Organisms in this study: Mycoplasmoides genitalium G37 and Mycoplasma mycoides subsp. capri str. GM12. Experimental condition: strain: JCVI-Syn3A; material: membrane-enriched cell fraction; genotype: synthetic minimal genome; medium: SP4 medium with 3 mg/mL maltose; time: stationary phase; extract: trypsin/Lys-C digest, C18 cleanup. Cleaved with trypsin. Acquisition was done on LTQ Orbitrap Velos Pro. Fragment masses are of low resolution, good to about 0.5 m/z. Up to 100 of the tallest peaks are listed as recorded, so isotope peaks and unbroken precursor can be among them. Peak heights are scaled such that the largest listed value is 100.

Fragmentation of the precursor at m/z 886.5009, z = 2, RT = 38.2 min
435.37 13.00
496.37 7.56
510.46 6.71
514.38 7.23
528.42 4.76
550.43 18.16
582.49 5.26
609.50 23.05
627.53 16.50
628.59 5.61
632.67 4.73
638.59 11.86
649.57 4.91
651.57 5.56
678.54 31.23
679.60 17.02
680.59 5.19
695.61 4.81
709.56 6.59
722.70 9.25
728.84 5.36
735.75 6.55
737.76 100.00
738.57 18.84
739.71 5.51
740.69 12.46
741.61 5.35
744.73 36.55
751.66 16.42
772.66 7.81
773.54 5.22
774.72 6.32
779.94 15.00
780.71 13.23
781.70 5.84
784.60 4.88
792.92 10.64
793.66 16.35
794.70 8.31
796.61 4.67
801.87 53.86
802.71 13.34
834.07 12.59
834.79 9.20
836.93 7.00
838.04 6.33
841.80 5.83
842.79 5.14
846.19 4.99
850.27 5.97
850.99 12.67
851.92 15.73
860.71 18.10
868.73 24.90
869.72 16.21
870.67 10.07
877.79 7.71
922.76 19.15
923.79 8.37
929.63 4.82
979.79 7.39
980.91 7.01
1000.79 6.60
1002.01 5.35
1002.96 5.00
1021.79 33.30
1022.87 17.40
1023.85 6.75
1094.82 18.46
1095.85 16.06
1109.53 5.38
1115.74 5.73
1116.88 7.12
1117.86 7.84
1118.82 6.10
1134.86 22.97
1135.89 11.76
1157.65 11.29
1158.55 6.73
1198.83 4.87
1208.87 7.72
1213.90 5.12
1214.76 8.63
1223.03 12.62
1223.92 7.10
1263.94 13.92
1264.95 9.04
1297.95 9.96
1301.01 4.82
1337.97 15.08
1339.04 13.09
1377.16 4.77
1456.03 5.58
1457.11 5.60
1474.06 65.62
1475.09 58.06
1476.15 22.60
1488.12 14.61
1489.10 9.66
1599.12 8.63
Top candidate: VAKPLEIVEDKDFLR - 0.99
Molecular formula: C81H134N20O24; Theoretical neutral mass: 1770.9880 Da; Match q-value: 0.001; Protein match: Energy-coupling factor transporter ATP-binding protein EcfA1 (ecfA1, Q6MSQ1); Protein positions: 355-369; Observed mass: 1770.987 Da
Identified fragments:
* 435.37 = y3
* 550.43 = y4
* 678.54 = y5
* 793.66 = y6
* 922.76 = y7
* 1021.79 = y8
* 1134.86 = y9
* 1263.94 = y10
* 632.67 = y10²⁺
* 1474.06 = y12
* 737.76 = y12²⁺
* 801.87 = y13²⁺
* 638.59 = b6
* 751.66 = b7
* 979.79 = b9
* 1094.82 = b10
* 1223.03 = b11
* 1337.97 = b12
* 1116.88 = y9-H2O
* 1117.86 = y9-NH3
* 1456.03 = y12-H2O
* 877.79 = p-H2O²⁺
* 679.60 = y5 isotope
* 794.70 = y6 isotope
* 923.79 = y7 isotope
* 1022.87 = y8 isotope
* 1095.85 = b10 isotope
* 1118.82 = y9-NH3 isotope
* 1135.89 = y9 isotope
* 1223.92 = b11 isotope
* 1264.95 = y10 isotope
* 1339.04 = b12 isotope
* 1475.09 = y12 isotope